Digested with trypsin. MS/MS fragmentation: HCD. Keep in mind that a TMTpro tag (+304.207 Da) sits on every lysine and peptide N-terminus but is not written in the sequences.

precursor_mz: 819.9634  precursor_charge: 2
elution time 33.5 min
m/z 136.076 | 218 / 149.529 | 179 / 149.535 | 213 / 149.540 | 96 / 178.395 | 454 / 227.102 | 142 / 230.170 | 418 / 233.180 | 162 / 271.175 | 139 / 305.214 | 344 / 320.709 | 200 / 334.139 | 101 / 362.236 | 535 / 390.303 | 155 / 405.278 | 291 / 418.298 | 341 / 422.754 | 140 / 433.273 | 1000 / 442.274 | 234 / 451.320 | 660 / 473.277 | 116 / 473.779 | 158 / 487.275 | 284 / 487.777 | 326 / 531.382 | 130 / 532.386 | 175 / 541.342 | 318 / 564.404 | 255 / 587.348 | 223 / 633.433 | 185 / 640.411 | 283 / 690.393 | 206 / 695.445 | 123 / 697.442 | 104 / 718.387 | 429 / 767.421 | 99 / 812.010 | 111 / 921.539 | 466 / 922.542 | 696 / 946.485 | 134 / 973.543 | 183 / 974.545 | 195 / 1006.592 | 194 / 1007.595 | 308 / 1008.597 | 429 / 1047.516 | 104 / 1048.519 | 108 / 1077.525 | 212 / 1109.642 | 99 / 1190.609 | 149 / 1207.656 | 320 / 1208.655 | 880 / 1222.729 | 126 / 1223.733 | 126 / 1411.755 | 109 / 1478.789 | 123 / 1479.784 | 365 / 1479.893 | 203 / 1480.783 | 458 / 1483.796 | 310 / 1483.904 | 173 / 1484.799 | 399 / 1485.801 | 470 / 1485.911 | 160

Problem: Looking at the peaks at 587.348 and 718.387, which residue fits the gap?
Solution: That is a gap of 131.039, so it matches methionine (M) (residue mass 131.040).

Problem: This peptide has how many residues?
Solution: The peptide is 10 residues long.

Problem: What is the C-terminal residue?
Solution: Lysine, K.

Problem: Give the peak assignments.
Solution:
451.32  y1
564.40  y2
695.45  y3
921.54  y5
362.24  b1
433.27  b2
587.35  b4
718.39  b5
405.28  a2
690.39  a5
305.21  cleaved tag

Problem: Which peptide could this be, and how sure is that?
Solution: GAPGMPEMLK (prob. 0.99)

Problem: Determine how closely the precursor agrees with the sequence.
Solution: The deviation from the calculated m/z of 819.9638 is -0.5 ppm.

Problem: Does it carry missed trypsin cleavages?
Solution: No missed sites.